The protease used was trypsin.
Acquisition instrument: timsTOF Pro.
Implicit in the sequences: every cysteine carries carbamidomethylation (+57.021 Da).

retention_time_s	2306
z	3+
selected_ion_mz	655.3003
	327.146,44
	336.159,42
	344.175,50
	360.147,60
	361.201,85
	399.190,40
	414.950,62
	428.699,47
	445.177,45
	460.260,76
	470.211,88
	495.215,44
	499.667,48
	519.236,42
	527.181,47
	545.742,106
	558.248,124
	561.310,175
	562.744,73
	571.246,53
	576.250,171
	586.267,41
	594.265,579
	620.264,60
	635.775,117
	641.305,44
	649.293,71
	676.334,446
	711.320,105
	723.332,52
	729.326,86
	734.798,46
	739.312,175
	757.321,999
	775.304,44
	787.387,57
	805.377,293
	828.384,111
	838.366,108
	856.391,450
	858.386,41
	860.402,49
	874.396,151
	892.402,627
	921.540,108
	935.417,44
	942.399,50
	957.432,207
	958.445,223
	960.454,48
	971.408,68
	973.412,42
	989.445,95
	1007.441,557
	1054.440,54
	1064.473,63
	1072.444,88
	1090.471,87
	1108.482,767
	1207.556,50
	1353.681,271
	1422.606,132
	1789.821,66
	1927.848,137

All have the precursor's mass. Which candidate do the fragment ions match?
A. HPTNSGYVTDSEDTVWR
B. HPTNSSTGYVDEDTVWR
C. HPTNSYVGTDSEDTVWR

(A)
Matched b and y fragment ions: 14 for A, 5 for B and 11 for C.

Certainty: 0.99
Fragment matches:
336.159 b(3)
344.175 y(2)-NH3
360.147 internal TNSG
361.201 y(2)
428.699 b(8)^2
460.260 y(3)
470.211 b(9)-H2O^2
495.215 y(8)-H2O^2
519.236 b(5)-H2O
545.742 y(9)-H2O^2
561.310 y(4)
571.246 b(11)-H2O^2
576.250 b(6)-H2O
594.265 b(6)
620.264 internal PTNSGY
635.775 b(12)-H2O^2
649.293 precursor-H2O^3
676.334 y(5)
729.326 a(7)
739.312 b(7)-H2O
757.321 b(7)
805.377 y(6)
838.366 b(8)-H2O
856.391 b(8)
874.396 y(7)-H2O
892.402 y(7)
957.432 b(9)
989.445 y(8)-H2O
1007.441 y(8)
1054.440 b(10)-H2O
1072.444 b(10)
1090.471 y(9)-H2O
1108.482 y(9)
1207.556 y(10)